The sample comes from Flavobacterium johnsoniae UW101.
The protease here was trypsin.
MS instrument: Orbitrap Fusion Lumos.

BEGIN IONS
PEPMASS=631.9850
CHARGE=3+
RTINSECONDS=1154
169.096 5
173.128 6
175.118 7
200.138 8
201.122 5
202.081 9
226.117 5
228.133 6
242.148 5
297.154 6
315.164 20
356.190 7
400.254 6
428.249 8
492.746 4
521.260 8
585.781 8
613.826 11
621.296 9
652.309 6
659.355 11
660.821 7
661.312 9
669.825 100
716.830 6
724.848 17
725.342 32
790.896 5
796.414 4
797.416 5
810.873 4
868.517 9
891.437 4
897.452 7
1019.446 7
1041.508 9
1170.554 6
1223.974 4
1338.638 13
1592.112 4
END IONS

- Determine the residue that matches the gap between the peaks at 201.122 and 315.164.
  Difference 114.042, in line with asparagine (N) (residue mass 114.043).

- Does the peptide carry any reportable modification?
  No, there is none to report.

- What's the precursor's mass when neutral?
  Result 1892.933 Da; calc: (m/z − 1.00728) × 3.

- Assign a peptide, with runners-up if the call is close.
  LSNLQPAEGSTHNQNKR
Est. probability: 99%
Other contenders: -

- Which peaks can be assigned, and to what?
  169.096 = internal-PA, 173.128 = a2, 175.118 = y1, 200.138 = internal-NL-CO, 201.122 = b2, 202.081 = internal-SN, 226.117 = internal-QP, 228.133 = internal-NL, 242.148 = internal-LQ, 297.154 = b3-H2O, 315.164 = b3, 356.190 = internal-NLQ, 400.254 = a4, 428.249 = b4, 492.746 = y8^2, 521.260 = y9^2, 585.781 = y10^2, 621.296 = y11^2, 659.355 = y5, 660.821 = y12-H2O^2, 661.312 = y12-NH3^2, 669.825 = y12^2, 724.848 = y13-H2O^2, 725.342 = y13-NH3^2, 796.414 = y6, 897.452 = y7, 1041.508 = y9, 1170.554 = y10, 1338.638 = y12

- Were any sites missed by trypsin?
  Yes; the enzyme missed 1, after K16.

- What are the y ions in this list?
  y1, y5, y6, y7, y8, y9, y10, y11 and y12.

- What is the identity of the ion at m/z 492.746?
  mz=492.746; ion=y8^2; description=the last 8 residues (STHNQNKR), charge 2+

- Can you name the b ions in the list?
  b2, b3 and b4.